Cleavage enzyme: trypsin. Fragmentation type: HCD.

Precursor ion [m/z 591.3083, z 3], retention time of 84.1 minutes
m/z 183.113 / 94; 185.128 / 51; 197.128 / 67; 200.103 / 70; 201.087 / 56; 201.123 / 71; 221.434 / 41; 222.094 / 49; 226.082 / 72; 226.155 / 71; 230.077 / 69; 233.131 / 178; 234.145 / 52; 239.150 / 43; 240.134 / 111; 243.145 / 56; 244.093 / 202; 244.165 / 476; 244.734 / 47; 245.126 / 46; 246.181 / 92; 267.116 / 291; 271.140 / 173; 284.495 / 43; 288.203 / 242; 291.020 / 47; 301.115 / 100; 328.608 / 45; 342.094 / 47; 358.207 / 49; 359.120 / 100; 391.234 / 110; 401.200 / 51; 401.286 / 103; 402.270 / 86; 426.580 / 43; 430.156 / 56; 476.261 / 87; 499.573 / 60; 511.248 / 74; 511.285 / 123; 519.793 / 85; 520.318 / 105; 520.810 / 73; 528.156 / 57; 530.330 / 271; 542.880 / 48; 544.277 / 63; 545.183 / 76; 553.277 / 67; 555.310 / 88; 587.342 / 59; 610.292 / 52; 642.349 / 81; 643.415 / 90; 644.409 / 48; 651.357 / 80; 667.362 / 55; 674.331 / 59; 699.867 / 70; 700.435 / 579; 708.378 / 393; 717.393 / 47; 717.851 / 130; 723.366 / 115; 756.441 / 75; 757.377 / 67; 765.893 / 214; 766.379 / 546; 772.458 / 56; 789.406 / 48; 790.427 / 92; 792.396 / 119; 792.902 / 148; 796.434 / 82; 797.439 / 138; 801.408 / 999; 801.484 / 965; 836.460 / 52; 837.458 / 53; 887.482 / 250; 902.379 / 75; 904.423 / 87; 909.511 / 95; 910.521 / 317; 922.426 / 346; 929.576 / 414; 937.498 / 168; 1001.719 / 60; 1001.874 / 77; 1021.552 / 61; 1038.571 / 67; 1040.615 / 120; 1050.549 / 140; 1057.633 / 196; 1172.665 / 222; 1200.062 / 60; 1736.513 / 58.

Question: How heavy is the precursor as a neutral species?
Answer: Computed: 1770.903 Da. Method: (m/z − 1.00728) × 3.

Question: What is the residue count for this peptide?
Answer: 16 residues.

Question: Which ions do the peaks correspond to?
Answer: y(2)+ +IR at 288.203; y(3)+ +I at 401.286; y(4)+ +E at 530.330; y(5)+ +I at 643.415; y(6)+ +G at 700.435; y(7)+ +T at 801.484; y(8)+ +K at 929.576; y(9)+ +Q at 1057.633; y(10)+ +D at 1172.665; y(11)++ +E at 651.357; y(12)++ +N at 708.378; y(13)++ +D at 765.893; y(14)++ +A at 801.408; y(9)-NH3+ at 1040.615; y(9)-H2O++ at 520.318; y(9)-NH3++ at 520.810; y(11)-H2O++ at 642.349; y(12)-NH3++ at 699.867; y(13)-NH3++ at 757.377; y(14)-H2O++ at 792.396; y(14)-NH3++ at 792.902; int(NE-H2O) at 226.082; int(DN) at 230.077; int(NE) at 244.093; int(ADN) at 301.115; int(QKT) at 358.207; int(DNE) at 359.120; int(TGIE) at 401.200; int(ADNE) at 430.156

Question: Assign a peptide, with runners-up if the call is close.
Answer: AVADNEDQKTGIEIIR (99%)
Another precursor seems to contribute: MYDQEIVGVK [z=2] - y(2)+ at 246.181; y(4)+ at 402.270; y(7)+ at 772.458; y(8)+ at 887.482; y(9)+ at 1050.549